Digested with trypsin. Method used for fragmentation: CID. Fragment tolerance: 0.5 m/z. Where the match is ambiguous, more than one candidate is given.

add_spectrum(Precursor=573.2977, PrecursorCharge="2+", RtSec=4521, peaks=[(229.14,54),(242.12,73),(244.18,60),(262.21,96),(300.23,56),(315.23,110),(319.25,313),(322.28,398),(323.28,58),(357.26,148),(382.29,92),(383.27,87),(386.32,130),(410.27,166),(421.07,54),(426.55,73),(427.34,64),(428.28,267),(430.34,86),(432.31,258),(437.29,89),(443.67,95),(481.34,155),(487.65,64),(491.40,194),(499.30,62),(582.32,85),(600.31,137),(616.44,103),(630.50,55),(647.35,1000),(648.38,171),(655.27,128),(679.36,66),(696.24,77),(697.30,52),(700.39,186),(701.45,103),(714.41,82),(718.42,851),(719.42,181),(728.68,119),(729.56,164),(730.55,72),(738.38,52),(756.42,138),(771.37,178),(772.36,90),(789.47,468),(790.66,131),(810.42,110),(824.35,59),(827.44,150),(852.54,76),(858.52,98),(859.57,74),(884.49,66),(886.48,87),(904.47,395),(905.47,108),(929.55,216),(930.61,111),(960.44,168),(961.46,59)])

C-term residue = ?
The residue is arginine (R).

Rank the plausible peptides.
GALDAATNLGSR (confidence 0.99)

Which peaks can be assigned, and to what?
262.21: y2
319.25: y3
432.31: y4
647.35: y6
718.42: y7
789.47: y8
904.47: y9
242.12: b3
357.26: b4
428.28: b5
499.30: b6
600.31: b7
714.41: b8
827.44: b9
884.49: b10
244.18: y2-H2O
700.39: y7-H2O
886.48: y9-H2O
410.27: b5-H2O
481.34: b6-H2O
582.32: b7-H2O
810.42: b9-NH3
648.38: y6 13C
719.42: y7 13C
790.66: y8 13C
905.47: y9 13C

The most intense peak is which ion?
The ion y6 accounts for m/z 647.35: the last 6 residues (TNLGSR), charge 1+.